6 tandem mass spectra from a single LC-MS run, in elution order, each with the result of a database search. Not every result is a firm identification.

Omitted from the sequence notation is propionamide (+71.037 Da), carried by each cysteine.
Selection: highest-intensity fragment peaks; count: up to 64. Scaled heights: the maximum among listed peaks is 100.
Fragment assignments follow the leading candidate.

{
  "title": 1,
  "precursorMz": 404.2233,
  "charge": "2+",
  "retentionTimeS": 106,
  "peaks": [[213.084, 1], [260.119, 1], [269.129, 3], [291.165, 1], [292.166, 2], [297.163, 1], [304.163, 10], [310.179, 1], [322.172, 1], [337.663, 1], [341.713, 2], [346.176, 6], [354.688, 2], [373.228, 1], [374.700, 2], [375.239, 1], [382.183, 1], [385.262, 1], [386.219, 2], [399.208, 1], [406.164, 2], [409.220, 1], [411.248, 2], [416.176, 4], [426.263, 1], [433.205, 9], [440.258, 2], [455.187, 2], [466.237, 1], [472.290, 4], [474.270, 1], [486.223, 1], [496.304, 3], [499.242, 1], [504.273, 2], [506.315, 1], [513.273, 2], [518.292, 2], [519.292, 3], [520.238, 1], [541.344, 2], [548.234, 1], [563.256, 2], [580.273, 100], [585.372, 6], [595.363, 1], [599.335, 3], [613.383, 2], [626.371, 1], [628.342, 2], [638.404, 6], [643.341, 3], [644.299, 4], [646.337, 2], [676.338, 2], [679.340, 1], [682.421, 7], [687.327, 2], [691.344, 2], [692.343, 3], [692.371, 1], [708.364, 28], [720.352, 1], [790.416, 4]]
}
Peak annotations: no ion series assigned
Peptide: unknown
Observed mass: 806.432 Da

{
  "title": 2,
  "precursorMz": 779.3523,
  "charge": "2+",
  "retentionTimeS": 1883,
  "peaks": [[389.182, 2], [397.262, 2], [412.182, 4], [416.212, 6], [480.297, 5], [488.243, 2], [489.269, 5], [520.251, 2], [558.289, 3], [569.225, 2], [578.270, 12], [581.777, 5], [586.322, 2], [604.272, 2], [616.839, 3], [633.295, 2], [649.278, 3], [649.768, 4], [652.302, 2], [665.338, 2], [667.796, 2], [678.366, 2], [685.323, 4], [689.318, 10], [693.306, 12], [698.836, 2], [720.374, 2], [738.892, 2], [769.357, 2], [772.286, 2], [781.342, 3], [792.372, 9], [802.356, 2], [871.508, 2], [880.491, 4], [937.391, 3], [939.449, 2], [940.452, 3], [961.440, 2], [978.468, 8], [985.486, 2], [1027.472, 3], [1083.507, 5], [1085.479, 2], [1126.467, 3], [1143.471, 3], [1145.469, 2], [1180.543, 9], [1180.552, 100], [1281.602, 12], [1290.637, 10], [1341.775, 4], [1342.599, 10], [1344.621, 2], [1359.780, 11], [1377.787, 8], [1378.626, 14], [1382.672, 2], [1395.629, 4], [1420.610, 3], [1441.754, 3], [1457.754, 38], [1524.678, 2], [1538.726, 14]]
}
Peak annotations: no ion series assigned
Peptide: unassigned
Observed mass: 1556.690 Da

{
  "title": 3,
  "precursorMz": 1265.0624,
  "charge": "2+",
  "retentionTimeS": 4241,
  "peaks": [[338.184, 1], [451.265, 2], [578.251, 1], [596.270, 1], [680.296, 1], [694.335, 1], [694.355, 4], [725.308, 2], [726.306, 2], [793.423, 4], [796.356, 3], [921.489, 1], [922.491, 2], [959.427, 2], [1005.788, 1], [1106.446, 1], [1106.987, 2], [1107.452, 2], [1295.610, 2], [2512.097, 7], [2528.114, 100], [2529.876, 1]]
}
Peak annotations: no ion series assigned
Peptide: no peptide assigned
Observed mass: 2528.110 Da

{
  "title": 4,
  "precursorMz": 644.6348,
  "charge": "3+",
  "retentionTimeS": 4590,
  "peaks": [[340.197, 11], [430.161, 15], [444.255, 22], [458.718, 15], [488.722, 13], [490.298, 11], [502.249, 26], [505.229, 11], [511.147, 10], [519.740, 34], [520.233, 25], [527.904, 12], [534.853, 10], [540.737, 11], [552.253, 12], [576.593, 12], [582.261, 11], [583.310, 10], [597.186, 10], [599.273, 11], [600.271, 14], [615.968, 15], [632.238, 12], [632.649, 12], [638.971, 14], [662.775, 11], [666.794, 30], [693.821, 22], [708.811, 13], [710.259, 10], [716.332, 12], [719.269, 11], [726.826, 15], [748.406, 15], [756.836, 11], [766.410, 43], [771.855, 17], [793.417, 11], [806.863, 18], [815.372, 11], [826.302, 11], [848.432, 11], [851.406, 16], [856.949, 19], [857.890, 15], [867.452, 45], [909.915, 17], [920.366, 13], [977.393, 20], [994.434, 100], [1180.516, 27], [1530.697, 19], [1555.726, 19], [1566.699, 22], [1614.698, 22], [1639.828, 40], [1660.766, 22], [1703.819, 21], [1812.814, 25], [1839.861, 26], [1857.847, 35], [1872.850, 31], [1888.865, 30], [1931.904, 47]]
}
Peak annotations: no ion series assigned
Peptide: unidentified
Observed mass: 1930.883 Da

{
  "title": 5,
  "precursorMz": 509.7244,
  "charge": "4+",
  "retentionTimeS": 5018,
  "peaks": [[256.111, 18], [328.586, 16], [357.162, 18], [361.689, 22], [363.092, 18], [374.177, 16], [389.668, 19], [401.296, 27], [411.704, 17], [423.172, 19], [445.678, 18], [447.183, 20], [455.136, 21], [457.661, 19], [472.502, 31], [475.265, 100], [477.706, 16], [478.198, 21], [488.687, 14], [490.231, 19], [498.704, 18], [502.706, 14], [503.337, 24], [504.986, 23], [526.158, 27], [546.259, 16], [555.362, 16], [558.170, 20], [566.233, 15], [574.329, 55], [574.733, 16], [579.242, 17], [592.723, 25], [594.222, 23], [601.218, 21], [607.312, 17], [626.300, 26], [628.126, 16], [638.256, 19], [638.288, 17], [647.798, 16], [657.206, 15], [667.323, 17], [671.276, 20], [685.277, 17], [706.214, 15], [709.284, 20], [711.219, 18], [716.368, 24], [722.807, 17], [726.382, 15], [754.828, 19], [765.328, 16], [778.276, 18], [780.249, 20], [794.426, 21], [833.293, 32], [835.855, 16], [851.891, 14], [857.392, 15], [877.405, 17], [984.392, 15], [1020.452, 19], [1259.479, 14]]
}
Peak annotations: no ion series assigned
Peptide: unassigned
Observed mass: 2034.868 Da

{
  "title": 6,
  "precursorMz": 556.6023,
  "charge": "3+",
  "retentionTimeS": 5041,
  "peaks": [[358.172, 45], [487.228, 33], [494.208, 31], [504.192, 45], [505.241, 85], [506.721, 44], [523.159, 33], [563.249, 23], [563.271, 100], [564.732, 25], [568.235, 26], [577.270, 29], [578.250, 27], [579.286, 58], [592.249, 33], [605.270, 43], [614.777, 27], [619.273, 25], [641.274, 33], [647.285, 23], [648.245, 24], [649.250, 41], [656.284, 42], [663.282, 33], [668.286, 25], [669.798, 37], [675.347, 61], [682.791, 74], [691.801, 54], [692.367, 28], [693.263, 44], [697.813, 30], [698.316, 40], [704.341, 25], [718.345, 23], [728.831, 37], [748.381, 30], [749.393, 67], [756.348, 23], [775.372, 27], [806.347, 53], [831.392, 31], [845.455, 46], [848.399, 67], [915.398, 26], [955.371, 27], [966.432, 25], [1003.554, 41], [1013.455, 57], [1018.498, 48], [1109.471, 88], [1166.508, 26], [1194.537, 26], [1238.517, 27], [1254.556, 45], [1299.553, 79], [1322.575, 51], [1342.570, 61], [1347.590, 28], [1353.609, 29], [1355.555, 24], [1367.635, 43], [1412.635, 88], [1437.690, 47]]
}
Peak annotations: no ion series assigned
Peptide: unidentified
Observed mass: 1666.785 Da

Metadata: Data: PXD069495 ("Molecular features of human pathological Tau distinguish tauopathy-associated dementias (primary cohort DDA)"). Taxon: Homo sapiens. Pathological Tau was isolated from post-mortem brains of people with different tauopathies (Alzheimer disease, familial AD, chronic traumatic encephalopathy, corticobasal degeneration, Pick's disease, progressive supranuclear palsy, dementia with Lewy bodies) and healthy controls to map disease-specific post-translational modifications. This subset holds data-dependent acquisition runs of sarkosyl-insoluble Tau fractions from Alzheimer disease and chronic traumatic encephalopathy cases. Recorded for this sample: material: cerebral cortex; clinical group: chronic traumatic encephalopathy; extract: sarkosyl-insoluble fraction. Protein digestion was performed with trypsin. Mass spectrometer used: timsTOF Pro.